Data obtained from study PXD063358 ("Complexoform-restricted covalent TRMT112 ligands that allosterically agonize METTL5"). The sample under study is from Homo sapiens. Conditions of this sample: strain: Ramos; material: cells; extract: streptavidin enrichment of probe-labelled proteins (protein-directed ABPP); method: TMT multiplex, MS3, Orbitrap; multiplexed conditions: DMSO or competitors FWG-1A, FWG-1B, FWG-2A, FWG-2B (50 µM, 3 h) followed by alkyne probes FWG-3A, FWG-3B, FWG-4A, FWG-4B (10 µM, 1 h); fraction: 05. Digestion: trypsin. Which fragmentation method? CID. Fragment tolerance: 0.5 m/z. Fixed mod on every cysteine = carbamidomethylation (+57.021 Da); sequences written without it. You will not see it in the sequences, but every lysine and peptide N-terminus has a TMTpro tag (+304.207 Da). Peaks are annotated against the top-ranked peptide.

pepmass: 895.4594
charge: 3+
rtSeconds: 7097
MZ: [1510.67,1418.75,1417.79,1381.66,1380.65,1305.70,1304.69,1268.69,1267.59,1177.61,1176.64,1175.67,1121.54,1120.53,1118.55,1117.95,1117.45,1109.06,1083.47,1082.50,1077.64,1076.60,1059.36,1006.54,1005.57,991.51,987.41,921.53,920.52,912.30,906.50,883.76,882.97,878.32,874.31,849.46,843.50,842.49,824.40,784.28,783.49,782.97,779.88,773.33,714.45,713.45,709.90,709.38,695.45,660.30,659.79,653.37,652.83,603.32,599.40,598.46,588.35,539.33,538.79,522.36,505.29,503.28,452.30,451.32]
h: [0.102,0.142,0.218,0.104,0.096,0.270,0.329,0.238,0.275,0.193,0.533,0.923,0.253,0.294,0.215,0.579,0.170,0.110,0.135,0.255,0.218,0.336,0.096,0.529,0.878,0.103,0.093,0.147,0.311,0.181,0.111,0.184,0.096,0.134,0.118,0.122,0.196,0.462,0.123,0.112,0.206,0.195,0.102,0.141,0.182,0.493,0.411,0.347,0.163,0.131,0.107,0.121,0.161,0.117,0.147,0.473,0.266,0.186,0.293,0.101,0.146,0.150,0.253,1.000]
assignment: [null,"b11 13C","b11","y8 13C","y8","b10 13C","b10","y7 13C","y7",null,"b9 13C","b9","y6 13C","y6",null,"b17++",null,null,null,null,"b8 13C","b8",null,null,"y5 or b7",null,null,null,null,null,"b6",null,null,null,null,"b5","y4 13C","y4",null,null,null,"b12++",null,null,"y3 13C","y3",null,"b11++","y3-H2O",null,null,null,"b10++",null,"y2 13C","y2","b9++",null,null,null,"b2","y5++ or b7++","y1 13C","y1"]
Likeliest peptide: SLSQEGVAVEIM[+15.9949]DYEDFK
Probability correct: 99%
Could also be: -
Modified residues: oxidation on M12
Monoisotopic mass: 2683.3548 Da
Mass error: +0.6 ppm
Share of listed intensity explained: 66%
Protein's organism: Homo sapiens
Neutral mass: 2683.356 Da
Order not shown by the fragments: S1-L2, S3-E5, V7-A8, D13-Y14